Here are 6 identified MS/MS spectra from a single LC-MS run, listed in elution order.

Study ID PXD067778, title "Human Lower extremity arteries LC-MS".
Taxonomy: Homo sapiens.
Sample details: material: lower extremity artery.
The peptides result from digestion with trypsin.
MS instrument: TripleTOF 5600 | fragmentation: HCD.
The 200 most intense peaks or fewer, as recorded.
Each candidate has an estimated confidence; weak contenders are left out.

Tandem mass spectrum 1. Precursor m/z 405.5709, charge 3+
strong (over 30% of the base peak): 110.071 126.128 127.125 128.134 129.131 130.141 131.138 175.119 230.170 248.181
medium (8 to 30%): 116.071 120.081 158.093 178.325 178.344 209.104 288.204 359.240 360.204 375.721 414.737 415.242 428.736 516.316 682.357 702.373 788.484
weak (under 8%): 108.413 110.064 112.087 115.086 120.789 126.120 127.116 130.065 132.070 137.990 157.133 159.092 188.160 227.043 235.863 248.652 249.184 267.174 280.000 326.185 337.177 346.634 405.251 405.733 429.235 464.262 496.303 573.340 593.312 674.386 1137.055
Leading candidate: [+229.1629]-FRGEHALR
Confidence: almost certain, 99%
Other possibilities: n/a
Molecular formula: C51[13C]4H88N17[15N]O13; Taxon: Homo sapiens; Stretches of unproven order: F1-R2, G3-E4
Peak labels:
110.071 → immonium H
112.087 → immonium R-NH3
120.081 → immonium F
126.120 → reporter
126.128 → reporter
127.125 → reporter
128.134 → reporter
129.131 → reporter
130.141 → reporter
131.138 → reporter
158.093 → y1-NH3
175.119 → y1
209.104 → internal-HA
230.170 → cleaved tag
248.652 → y4++
267.174 → b2++
288.204 → y2
359.240 → y3
360.204 → b4++
428.736 → b5++
429.235 → b5++ isotope
464.262 → b6++
496.303 → y4
516.316 → b2-NH3
573.340 → b3-NH3
682.357 → y6
702.373 → b4-NH3

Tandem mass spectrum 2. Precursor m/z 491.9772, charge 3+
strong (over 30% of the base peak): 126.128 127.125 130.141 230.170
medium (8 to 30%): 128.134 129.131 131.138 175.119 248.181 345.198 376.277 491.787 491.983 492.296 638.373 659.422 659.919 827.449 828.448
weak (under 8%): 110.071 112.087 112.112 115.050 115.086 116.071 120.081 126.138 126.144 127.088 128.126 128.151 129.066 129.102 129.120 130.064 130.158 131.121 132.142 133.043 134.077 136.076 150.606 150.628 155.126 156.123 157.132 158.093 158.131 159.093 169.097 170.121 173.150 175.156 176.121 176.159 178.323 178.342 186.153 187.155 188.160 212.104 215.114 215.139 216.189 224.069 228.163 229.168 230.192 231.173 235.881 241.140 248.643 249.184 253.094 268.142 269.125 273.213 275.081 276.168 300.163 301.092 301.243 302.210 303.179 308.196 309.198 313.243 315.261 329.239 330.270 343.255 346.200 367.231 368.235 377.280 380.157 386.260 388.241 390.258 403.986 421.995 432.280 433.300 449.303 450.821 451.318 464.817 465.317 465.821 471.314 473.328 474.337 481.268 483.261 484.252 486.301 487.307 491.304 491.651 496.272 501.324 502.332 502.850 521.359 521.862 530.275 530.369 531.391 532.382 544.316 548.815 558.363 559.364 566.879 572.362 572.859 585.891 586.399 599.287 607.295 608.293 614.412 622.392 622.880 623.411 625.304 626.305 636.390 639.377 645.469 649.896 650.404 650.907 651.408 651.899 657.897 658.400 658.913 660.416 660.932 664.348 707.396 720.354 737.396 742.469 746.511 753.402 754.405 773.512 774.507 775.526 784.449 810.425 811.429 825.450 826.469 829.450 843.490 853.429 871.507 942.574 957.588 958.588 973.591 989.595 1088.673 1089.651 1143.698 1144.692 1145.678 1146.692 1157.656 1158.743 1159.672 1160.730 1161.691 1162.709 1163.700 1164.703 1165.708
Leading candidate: [+229.1629]-TGILQEAK[+229.1629]R
Confidence: highly likely, 90%
Other possibilities: n/a
Molecular formula: C59[13C]8H118N16[15N]2O18; Taxon: Homo sapiens; Stretches of unproven order: none
Peak labels:
112.087 → immonium R-NH3
126.128 → reporter
127.125 → reporter
128.126 → reporter
128.134 → reporter
129.131 → reporter
130.141 → reporter
131.138 → reporter
132.142 → reporter isotope
158.093 → y1-NH3
175.119 → y1
176.121 → y1 isotope
230.170 → cleaved tag
231.173 → cleaved tag isotope
302.210 → y3++
388.241 → b2
473.328 → a3
486.301 → p-NH3+++
501.324 → b3
502.332 → b3 isotope
532.382 → y2
572.362 → y8++
586.399 → y3-NH3
614.412 → b4
650.404 → b8++
650.907 → b8++ isotope
651.408 → b8++ 2nd isotope
742.469 → b5
843.490 → y5-NH3
871.507 → b6
973.591 → y6
1143.698 → y8
1144.692 → y8 isotope

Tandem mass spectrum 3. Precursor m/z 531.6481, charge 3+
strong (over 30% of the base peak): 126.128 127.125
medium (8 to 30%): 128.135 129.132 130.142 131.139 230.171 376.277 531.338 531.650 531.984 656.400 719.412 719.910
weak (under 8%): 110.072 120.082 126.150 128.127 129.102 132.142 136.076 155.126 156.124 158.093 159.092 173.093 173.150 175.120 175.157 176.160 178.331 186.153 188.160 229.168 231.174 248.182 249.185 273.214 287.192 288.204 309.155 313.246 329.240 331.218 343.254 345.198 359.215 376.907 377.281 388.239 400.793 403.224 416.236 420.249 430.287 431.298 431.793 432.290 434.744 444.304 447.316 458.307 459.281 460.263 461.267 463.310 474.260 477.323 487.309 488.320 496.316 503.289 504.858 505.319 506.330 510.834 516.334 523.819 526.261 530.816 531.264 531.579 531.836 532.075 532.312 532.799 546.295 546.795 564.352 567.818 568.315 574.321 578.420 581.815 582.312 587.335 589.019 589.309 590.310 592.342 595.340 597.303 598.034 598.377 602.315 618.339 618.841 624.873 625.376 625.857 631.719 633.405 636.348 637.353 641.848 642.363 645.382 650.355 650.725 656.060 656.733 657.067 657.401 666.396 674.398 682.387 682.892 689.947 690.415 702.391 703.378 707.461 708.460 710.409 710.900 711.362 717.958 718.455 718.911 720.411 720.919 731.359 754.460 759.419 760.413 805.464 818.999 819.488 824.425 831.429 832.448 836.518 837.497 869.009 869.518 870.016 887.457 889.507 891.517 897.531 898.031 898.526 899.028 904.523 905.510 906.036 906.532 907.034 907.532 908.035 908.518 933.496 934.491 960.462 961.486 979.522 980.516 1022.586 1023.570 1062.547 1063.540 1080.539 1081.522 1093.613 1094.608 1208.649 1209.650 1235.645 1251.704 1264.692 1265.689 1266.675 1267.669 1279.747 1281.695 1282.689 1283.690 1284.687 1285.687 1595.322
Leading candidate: [+229.1629]-DAWEK[+229.1629]EK[+229.1629]
Confidence: highly likely, 90%
Other possibilities: n/a
Molecular formula: C64[13C]12H120N13[15N]3O20; Taxon: Homo sapiens; Stretches of unproven order: none
Peak labels:
126.128 → reporter
127.125 → reporter
128.127 → reporter
128.135 → reporter
129.132 → reporter
130.142 → reporter
131.139 → reporter
132.142 → reporter isotope
159.092 → immonium W
230.171 → cleaved tag
231.174 → cleaved tag isotope
345.198 → b1
376.277 → y1
377.281 → y1 isotope
388.239 → a2
416.236 → b2
431.793 → y3++
487.309 → y2-H2O
496.316 → y4++
505.319 → y2
531.650 → p+++
531.984 → p+++ isotope
574.321 → a3
602.315 → b3
624.873 → y6++
625.376 → y6++ isotope
731.359 → b4

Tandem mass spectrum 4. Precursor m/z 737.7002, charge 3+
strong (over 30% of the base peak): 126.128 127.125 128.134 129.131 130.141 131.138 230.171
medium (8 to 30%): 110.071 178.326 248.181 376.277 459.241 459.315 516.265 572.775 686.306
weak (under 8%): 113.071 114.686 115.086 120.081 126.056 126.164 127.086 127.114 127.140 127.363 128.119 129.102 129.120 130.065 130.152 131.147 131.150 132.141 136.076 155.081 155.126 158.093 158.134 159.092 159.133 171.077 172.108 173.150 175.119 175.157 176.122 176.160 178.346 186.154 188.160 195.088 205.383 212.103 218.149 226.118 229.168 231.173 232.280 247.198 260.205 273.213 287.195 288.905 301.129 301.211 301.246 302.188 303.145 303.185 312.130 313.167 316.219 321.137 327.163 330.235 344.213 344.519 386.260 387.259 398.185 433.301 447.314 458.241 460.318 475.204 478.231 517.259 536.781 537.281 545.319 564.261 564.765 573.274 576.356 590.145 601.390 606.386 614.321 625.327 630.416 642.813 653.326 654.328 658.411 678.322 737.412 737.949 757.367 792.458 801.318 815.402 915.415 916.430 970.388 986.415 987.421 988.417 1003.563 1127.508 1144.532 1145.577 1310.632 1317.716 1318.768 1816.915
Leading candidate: [+229.1629]-NDGHYRGDPNWFM[+15.9949]K[+229.1629]
Confidence: almost certain, 98%
Other possibilities: n/a
Molecular formula: C93[13C]8H145N25[15N]2O27S; Taxon: Homo sapiens; Stretches of unproven order: Y5-D8, P9-N10, W11-M13
Peak labels:
110.071 → immonium H
120.081 → immonium F
126.128 → reporter
127.125 → reporter
128.134 → reporter
129.131 → reporter
130.141 → reporter
131.138 → reporter
131.147 → reporter
131.150 → reporter
132.141 → reporter isotope
136.076 → immonium Y
159.092 → immonium W
230.171 → cleaved tag
231.173 → cleaved tag isotope
316.219 → a1
327.163 → b4++
344.213 → b1
376.277 → y1
398.185 → internal-PNW
459.241 → b2
459.315 → y2-CH4SO
460.318 → y2-CH4SO isotope
478.231 → b6-NH3++
516.265 → b3
564.261 → b8-NH3++
564.765 → b8-NH3++ isotope
572.775 → b8++
573.274 → b8++ isotope
606.386 → y3-CH4SO
625.327 → a4
653.326 → b4
654.328 → b4 isotope
678.322 → b10++
792.458 → y4-CH4SO
1003.563 → y6-CH4SO
1127.508 → b8-NH3
1144.532 → b8

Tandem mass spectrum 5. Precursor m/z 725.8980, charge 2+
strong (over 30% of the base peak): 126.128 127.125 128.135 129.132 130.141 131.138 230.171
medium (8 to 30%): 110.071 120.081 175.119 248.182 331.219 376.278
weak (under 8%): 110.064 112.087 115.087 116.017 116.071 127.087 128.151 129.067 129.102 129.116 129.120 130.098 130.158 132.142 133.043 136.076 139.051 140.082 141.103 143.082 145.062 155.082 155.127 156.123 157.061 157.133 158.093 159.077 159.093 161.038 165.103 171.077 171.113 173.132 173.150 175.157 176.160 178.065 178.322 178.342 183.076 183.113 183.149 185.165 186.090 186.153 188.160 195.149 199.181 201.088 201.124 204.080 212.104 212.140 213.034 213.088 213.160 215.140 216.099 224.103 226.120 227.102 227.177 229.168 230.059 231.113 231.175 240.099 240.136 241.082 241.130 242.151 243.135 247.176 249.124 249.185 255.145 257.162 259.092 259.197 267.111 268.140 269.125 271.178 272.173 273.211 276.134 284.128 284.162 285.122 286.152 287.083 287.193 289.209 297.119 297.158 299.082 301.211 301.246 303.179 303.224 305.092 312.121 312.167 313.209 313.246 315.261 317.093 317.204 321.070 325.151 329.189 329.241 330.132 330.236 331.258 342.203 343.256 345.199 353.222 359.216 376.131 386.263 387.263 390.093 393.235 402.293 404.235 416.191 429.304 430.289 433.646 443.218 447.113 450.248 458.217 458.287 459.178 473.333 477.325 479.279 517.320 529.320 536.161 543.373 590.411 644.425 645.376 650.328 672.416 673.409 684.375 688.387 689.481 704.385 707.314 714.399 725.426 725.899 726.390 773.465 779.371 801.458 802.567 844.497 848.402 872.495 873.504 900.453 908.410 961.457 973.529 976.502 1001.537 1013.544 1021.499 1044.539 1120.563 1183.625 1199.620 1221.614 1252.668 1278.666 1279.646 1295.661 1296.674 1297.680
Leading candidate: [+229.1629]-TVLEEAEFQR
Confidence: highly likely, 90%
Other possibilities: n/a
Molecular formula: C61[13C]4H104N15[15N]O21; Taxon: Homo sapiens; Stretches of unproven order: none
Peak labels:
112.087 → immonium R-NH3
120.081 → immonium F
126.128 → reporter
127.125 → reporter
128.135 → reporter
129.116 → immonium R
129.132 → reporter
130.141 → reporter
131.138 → reporter
132.142 → reporter isotope
158.093 → y1-NH3
175.119 → y1
230.171 → cleaved tag
231.175 → cleaved tag isotope
286.152 → y2-NH3
303.179 → y2
303.224 → a1
312.121 → internal-EEA-H2O
330.132 → internal-EEA
331.219 → b1
342.203 → internal-VLE
402.293 → a2
430.289 → b2
443.218 → internal-LEEA
450.248 → y3
459.178 → internal-EEAE
543.373 → b3
644.425 → a4
650.328 → y5
672.416 → b4
773.465 → a5
779.371 → y6
801.458 → b5
844.497 → a6
872.495 → b6
873.504 → b6 isotope
908.410 → y7
1001.537 → b7
1021.499 → y8
1120.563 → y9

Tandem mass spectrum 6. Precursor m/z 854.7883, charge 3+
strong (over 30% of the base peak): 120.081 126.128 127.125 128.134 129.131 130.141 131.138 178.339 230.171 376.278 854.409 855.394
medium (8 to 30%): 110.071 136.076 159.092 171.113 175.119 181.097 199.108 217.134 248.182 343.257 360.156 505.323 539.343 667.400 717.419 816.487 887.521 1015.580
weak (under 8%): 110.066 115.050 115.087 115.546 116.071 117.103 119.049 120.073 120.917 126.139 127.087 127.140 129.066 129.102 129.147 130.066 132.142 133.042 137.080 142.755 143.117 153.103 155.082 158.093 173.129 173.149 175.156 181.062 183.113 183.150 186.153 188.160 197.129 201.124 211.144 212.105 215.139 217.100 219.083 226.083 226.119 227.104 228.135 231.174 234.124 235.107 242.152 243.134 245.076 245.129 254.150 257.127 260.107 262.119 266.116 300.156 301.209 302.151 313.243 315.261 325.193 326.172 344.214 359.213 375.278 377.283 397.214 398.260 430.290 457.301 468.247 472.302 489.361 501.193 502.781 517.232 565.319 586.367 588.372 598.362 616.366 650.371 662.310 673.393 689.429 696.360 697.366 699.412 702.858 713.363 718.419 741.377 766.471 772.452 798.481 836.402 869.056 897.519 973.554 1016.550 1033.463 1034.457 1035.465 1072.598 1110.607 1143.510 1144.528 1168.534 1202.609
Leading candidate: [+229.1629]-LSWTVAQGPFDSFMVQYK[+229.1629]
Confidence: almost certain, 99%
Other possibilities: n/a
Molecular formula: C115[13C]8H182N24[15N]2O31S; Taxon: Homo sapiens; Stretches of unproven order: P9-F13
Peak labels:
120.081 → immonium F
126.128 → reporter
127.125 → reporter
128.134 → reporter
129.131 → reporter
130.141 → reporter
131.138 → reporter
132.142 → reporter isotope
136.076 → immonium Y
137.080 → immonium Y isotope
159.092 → immonium W
230.171 → cleaved tag
231.174 → cleaved tag isotope
257.127 → internal-AQG
302.151 → internal-GPF
315.261 → a1
343.257 → b1
360.156 → internal-PFD
376.278 → y1
377.283 → y1 isotope
430.290 → b2
539.343 → y2
588.372 → a3
598.362 → b3-H2O
616.366 → b3
650.371 → y3-NH3
667.400 → y3
699.412 → b4-H2O
717.419 → b4
718.419 → b4 isotope
766.471 → y4
798.481 → b5-H2O
816.487 → b5
887.521 → b6
897.519 → y5
1015.580 → b7
1072.598 → b8